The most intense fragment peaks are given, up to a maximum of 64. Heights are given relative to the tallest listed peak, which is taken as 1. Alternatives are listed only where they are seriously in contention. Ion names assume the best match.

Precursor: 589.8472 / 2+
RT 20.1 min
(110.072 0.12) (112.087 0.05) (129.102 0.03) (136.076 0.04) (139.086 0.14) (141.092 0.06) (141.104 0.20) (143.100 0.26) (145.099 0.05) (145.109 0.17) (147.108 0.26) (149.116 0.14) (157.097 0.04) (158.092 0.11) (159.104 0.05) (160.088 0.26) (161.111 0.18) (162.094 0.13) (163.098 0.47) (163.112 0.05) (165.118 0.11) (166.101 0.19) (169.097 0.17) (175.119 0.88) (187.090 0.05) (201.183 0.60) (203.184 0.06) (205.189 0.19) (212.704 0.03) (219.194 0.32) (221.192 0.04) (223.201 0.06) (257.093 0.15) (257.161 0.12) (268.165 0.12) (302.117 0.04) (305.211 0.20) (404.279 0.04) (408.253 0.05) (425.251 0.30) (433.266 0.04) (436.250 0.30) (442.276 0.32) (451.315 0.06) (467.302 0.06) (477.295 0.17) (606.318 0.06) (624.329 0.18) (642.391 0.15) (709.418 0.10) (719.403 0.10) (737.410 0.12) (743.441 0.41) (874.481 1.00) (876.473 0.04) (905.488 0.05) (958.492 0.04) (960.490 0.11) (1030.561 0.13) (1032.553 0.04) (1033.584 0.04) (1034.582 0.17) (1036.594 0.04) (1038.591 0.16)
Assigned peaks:
- y(1) +R, 175.119
- y(4) +PAV, 442.276
- y(6) +SI, 642.391
- y(7) +T, 743.441
- b(1) +(+304.21)-M, 436.250
- b(3) +TS, 624.329
- b(4) +I, 737.410
- y(1)-17, 158.092
- y(2)-17, 257.161
- y(4)-17, 425.251
- b(3)-18, 606.318
- b(4)-18, 719.403
- a(1), 408.253
- a(4), 709.418
- PAV internal, 268.165
- imm R-17, 112.087
- tag ion, 305.211
Candidate peptides: {"(+304.21)-MTSIPAVR": "secure"}
Elemental formula: C44[13C]7H91N14[15N]O14S
Theoretical neutral mass: 1177.6796 Da
Precursor error: +0.2 ppm
Bond coverage: 5 of 7
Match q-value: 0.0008
Protein's organism: Acanthochromis polyacanthus

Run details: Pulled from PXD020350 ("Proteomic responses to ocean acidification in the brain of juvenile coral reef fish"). Sample species: Acanthochromis polyacanthus. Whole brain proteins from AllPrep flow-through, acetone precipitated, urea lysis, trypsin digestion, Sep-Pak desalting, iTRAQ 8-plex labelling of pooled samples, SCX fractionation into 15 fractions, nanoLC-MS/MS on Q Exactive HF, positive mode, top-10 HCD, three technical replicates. Digestion enzyme: trypsin. Note that the instrument was Q Exactive HF.